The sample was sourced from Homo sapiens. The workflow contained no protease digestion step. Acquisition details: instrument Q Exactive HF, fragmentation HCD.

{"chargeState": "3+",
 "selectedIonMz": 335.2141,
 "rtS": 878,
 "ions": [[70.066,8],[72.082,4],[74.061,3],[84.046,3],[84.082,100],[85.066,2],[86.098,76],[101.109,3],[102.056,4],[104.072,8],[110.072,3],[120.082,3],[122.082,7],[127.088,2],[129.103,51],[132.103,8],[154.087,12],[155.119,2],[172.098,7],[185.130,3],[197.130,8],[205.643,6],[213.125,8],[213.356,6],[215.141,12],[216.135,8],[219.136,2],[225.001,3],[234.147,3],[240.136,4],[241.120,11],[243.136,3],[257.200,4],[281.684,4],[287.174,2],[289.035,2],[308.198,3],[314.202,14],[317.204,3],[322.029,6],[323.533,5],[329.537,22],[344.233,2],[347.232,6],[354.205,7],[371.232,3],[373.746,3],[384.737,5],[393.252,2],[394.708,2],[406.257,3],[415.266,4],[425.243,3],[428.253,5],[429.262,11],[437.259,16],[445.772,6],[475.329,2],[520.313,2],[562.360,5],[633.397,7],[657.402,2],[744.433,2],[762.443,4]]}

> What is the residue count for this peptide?
Its length is 9 residues.

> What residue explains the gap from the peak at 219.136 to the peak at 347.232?
Observed difference: 128.096. Matching residue: lysine (K). Residue mass: 128.095.

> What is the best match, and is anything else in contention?
KELASKKSL
Certainty: 99%

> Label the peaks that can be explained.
[(84.046, "immonium E-H2O"), (84.082, "immonium K-NH3"), (86.098, "immonium L/I"), (101.109, "a_1"), (102.056, "immonium E"), (132.103, "y_1"), (213.125, "b_4-NH3++"), (219.136, "y_2"), (240.136, "b_2-H2O"), (241.120, "b_2-NH3"), (281.684, "y_5++"), (287.174, "internal-ASK"), (308.198, "y_6-H2O++"), (317.204, "y_6++"), (329.537, "precursor-NH3+++"), (344.233, "internal-SKK"), (347.232, "y_3"), (354.205, "b_3-NH3"), (371.232, "b_3"), (373.746, "y_7++"), (384.737, "b_7-NH3++"), (393.252, "b_7++"), (415.266, "internal-ASKK"), (425.243, "b_4-NH3"), (428.253, "b_8-NH3++"), (429.262, "y_8-H2O++"), (475.329, "y_4"), (562.360, "y_5"), (633.397, "y_6"), (657.402, "b_6")]

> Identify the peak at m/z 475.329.
The peak at m/z 475.329 comes from y_4, that is, the last 4 residues (KKSL), charge 1+.

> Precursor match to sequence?
The deviation from the calculated m/z of 335.2097 is +13.1 ppm.

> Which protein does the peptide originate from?
2-hydroxyacyl-CoA lyase 1 (HACL1, Q9UJ83), residues 365 to 373.